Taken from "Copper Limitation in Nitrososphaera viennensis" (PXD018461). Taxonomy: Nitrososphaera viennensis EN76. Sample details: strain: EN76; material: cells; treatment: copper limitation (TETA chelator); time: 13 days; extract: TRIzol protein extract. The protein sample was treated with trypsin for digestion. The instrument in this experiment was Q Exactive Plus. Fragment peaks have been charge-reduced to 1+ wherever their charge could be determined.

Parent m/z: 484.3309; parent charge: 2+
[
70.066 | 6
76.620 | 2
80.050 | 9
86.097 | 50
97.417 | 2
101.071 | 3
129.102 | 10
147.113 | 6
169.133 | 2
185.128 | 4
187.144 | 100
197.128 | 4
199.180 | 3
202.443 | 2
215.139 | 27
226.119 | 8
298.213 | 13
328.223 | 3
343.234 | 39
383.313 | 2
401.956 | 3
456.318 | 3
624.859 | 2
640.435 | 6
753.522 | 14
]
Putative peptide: TIIAIIPVK
Posterior probability: 99%
Elemental formula: C47H86N10O11; Theoretical neutral mass: 966.6478 Da; Error: -0.5 ppm; Intensity explained: 88%; Bonds covered: 5 of 8; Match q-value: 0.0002; From protein: 2-phospho-L-lactate guanylyltransferase (cofC, A0A060HG41); Organism: Nitrososphaera viennensis; Order not fixed by the main ion series: T1-I2, A4-I5, P7-V8
Fragment matches:
m/z 70.07: imm(P)
m/z 86.10: imm(L/I)
m/z 129.10: y1-18
m/z 147.11: y1
m/z 185.13: internal IA
m/z 187.14: a2
m/z 197.13: b2-18
m/z 215.14: b2
m/z 298.21: internal IIA
m/z 328.22: b3
m/z 343.23: y3
m/z 456.32: y4
m/z 640.44: y6
m/z 753.52: y7